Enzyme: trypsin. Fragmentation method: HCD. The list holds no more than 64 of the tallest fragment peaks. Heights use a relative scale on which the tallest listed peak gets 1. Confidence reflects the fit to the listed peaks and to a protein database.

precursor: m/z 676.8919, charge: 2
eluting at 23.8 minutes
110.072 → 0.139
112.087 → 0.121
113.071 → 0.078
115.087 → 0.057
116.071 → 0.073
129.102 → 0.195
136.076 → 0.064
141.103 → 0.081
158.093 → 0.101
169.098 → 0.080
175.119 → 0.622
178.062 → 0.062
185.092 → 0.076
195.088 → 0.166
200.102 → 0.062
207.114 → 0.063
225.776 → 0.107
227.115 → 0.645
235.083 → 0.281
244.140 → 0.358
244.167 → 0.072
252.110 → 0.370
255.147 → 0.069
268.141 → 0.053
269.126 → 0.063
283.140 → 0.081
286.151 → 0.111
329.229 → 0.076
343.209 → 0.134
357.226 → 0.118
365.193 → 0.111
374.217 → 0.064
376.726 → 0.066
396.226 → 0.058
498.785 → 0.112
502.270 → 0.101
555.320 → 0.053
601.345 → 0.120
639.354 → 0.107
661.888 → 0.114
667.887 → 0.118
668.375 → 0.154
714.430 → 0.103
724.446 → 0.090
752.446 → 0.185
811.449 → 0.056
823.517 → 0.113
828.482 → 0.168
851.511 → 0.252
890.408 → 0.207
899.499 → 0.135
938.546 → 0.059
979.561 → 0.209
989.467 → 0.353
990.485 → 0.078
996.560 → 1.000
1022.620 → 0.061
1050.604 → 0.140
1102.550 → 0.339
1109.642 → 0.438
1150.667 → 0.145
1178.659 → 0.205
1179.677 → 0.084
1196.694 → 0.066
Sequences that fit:
* SRLPANLVQAQR, probability 99%
Mass error: +0.6 ppm
Matched intensity: 65%
Backbone bonds with an ion: 10 of 11
Fragment ions: y1 (175.119), y3 (374.217), y4 (502.270), y5 (601.345), y6 (714.430), y7 (828.482), y8 (899.499), y9 (996.560), y9 2+ (498.785), y10 (1109.642), y10 2+ (555.320), b2 (244.140), b3 (357.226), b6 (639.354), b7 (752.446), b7 2+ (376.726), b8 (851.511), b9 (979.561), b10 (1050.604), b11 (1178.659), y1-NH3 (158.093), y2-NH3 (286.151), y7-NH3 (811.449), b2-NH3 (227.115), a3 (329.229), a7 (724.446), a8 (823.517), a11 (1150.667), parent-H2O 2+ (667.887), parent-NH3 2+ (668.375), int PA-CO (141.103), int PA (169.098), int QA (200.102), int PAN (283.140), int LPAN (396.226), imm(R-NH3) (112.087)